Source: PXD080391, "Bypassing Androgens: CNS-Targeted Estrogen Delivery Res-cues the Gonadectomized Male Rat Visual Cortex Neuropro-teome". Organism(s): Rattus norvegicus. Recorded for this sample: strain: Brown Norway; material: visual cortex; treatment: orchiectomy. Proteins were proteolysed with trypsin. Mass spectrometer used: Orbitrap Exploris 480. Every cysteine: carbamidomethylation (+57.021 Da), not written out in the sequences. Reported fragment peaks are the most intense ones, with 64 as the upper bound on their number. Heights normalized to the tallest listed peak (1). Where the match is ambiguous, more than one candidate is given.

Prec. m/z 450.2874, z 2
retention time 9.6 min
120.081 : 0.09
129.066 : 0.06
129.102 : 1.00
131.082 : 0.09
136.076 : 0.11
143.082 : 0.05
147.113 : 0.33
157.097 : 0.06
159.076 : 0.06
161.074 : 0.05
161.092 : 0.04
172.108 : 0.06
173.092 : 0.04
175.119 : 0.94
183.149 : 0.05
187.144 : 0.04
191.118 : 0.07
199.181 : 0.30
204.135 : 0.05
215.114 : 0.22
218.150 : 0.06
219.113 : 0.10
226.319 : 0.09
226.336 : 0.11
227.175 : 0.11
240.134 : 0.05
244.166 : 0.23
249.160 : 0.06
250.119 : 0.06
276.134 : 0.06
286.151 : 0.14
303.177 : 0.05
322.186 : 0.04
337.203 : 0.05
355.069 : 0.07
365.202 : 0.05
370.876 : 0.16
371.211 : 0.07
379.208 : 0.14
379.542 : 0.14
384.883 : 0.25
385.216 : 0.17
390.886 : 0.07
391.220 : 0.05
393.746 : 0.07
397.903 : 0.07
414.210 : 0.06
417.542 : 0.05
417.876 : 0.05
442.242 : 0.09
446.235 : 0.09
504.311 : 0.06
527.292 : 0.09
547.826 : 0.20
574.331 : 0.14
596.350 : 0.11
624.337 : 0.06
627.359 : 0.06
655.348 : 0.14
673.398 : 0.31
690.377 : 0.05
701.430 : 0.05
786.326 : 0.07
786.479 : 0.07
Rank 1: IIVKNNAK (almost certain, 99%)
Formula: C40H74N12O11
Precursor error: +0.3 ppm
Explained intensity: 32%
Bond coverage: 6 of 7
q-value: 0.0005
Measured neutral mass: 898.560 Da
Residues the ladder does not order: none
Peak assignments: y1-H2O 129.102, y1 147.113, a2 199.181, y2 218.150, b2 227.175, y6^2 337.203, y7^2 393.746, y4 446.235, y5 574.331, y6 673.398, y7 786.479